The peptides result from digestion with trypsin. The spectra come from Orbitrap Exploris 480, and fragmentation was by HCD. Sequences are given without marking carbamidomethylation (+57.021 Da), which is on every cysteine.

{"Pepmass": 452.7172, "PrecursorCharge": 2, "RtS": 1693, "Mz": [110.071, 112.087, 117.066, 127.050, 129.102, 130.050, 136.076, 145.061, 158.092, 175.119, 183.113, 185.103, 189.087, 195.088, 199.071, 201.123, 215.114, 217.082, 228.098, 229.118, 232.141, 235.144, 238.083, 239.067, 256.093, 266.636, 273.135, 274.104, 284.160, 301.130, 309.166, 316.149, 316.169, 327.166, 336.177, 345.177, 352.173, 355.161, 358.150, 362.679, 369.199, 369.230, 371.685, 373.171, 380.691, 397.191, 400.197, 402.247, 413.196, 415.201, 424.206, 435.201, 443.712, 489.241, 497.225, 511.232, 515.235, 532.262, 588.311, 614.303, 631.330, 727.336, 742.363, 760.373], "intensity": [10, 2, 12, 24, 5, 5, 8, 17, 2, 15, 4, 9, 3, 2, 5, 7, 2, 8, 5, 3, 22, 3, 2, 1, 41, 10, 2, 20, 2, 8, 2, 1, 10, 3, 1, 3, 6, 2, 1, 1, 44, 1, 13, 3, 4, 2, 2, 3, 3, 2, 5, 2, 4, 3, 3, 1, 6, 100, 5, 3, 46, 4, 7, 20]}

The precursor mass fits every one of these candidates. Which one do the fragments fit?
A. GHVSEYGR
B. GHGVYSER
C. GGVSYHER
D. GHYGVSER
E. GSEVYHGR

E

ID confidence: near certain
Ions assigned:
ion	m/z
immonium H	110.071
immonium R-NH3	112.087
a2	117.066
b2-H2O	127.050
immonium Y	136.076
b2	145.061
y1-NH3	158.092
y1	175.119
int(SE-CO)	189.087
int(HG)	195.088
int(SE-H2O)	199.071
int(EV-CO)	201.123
y2-NH3	215.114
int(SE)	217.082
int(EV)	229.118
y2	232.141
b3-H2O	256.093
y4²⁺	266.636
int(YH-CO)	273.135
b3	274.104
int(YH)	301.130
int(SEV)	316.149
y5²⁺	316.169
a4	345.177
y3-NH3	352.173
b4-H2O	355.161
int(YHG)	358.150
y3	369.199
y6-H2O²⁺	371.685
b4	373.171
y6²⁺	380.691
int(VYH)	400.197
y7-H2O²⁺	415.201
y7²⁺	424.206
prec-H2O²⁺	443.712
y4-NH3	515.235
y4	532.262
y5-NH3	614.303
y5	631.330
y6-H2O	742.363
y6	760.373